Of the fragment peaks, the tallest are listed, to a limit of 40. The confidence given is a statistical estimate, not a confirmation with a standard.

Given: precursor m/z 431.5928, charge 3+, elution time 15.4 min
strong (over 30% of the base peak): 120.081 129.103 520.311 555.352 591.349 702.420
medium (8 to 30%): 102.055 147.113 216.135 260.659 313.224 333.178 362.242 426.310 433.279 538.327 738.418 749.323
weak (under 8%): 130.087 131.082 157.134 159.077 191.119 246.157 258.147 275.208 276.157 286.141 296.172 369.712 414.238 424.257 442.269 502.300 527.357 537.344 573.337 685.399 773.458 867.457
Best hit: KAILEFASASKK (confidence 99%)
Chemical formula: C59H101N15O17
Theoretical neutral mass: 1291.7500 Da
Error: +5.1 ppm
Intensity explained: 87%
Bonds covered: 9 of 11
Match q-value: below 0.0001
Order not fixed by the main ion series: K1-I3
Identified fragments:
147.113,y1
275.208,y2
362.242,y3
433.279,y4
520.311,y5
260.659,y5^2+
591.349,y6
738.418,y7
369.712,y7^2+
867.457,y8
313.224,b3
426.310,b4
555.352,b5
702.420,b6
773.458,b7
129.103,y1-18
130.087,y1-17
502.300,y5-18
573.337,y6-18
537.344,b5-18
538.327,b5-17
685.399,b6-17
527.357,a5
131.082,AS-28 internal
159.077,AS internal
216.135,SK internal
102.055,imm E
120.081,imm F

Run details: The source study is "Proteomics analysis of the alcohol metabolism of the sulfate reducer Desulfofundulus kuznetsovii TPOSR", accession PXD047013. The sample comes from Desulfofundulus sp. TPOSR. Sample conditions: strain: TPOSR (DSM 110707); genome: GCF_011393055.1; material: cells; treatment: lactate (20 mM) as electron donor; time: mid-exponential phase. Protein digestion was performed with trypsin. Instrument: Orbitrap Exploris 480; fragmentation: HCD.